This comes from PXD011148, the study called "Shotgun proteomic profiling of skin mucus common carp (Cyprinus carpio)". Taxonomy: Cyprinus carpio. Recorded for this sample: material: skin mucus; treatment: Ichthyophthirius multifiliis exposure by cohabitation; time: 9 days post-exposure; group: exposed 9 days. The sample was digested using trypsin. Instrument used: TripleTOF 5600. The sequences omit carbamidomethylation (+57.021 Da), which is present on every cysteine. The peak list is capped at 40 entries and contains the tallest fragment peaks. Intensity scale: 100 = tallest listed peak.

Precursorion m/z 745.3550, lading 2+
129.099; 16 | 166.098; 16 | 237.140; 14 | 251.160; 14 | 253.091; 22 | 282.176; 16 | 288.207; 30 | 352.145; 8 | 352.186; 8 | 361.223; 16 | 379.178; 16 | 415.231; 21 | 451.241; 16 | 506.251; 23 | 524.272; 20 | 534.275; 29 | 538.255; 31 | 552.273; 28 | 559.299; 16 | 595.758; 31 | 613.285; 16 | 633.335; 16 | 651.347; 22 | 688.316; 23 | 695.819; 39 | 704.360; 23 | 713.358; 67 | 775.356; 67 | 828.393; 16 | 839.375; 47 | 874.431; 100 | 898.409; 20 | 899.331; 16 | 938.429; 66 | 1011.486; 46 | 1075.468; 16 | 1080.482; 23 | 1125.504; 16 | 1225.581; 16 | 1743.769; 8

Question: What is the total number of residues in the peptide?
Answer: Its length is 13 residues.

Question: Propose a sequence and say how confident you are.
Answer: VTVDHVSEM(ox)DSVR, 99%

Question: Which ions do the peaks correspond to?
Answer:
| m/z | ion |
|---|---|
| 874.431 | y8-CH4SO |
| 713.358 | precursor-CH4SO^2 |
| 775.356 | y7-CH4SO |
| 938.429 | y8 |
| 1011.486 | y9-CH4SO |
| 695.819 | y12^2 |
| 538.255 | y9^2 |
| 595.758 | y10^2 |
| 534.275 | b5-H2O |
| 552.273 | b5 |
| 506.251 | y9-CH4SO^2 |
| 651.347 | b6 |
| 282.176 | b3-H2O |
| 361.223 | y3 |
| 633.335 | b6-H2O |
| 1075.468 | y9 |
| 1225.581 | y11-CH4SO |

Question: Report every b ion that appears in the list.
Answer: b5 and b6.

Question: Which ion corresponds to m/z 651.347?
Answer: m/z 651.347 is identified as b6, representing the first 6 residues (VTVDHV), charge 1+.